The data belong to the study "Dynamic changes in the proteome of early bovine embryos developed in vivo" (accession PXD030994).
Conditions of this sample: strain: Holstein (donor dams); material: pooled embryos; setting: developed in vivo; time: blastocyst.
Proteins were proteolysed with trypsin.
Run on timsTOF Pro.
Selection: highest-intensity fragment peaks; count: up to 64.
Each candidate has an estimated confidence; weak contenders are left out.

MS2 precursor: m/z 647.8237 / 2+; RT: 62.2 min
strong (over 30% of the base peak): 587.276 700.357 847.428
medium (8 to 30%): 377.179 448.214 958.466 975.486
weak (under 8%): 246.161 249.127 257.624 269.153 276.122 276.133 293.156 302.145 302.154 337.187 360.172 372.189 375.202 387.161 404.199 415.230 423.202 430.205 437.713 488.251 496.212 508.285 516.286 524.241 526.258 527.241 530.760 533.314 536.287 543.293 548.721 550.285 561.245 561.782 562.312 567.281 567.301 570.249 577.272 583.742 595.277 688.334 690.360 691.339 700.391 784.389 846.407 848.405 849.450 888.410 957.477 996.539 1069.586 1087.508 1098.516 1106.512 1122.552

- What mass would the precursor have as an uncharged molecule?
  First m/z − 1.00728, then × 2: 1293.633 Da.

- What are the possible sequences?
  1. ATFQFLPDEAR 99%

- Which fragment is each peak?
  - 375.202: y3
- 587.276: y5
- 700.357: y6
- 847.428: y7
- 975.486: y8
- 488.251: y8++
- 1122.552: y9
- 561.782: y9++
- 448.214: b4
- 595.277: b5
- 570.249: y5-NH3
- 957.477: y8-H2O
- 958.466: y8-NH3
- 302.154: b3-H2O
- 430.205: b4-H2O
- 577.272: b5-H2O
- 690.360: b6-H2O
- 691.339: b6-NH3
- 276.133: FQ internal
- 377.179: TFQ internal
- 423.202: FQF internal
- 536.287: FQFL internal

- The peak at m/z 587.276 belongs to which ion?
  The m/z 587.276 peak is y5, meaning the last 5 residues (PDEAR), charge 1+.

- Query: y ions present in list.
  y3, y5, y6, y7, y8 and y9.

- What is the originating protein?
  NADH dehydrogenase [ubiquinone] 1 subunit C2 (NDUFC2, Q02827), residues 9 to 19; it is shared, with other genes numbering 1.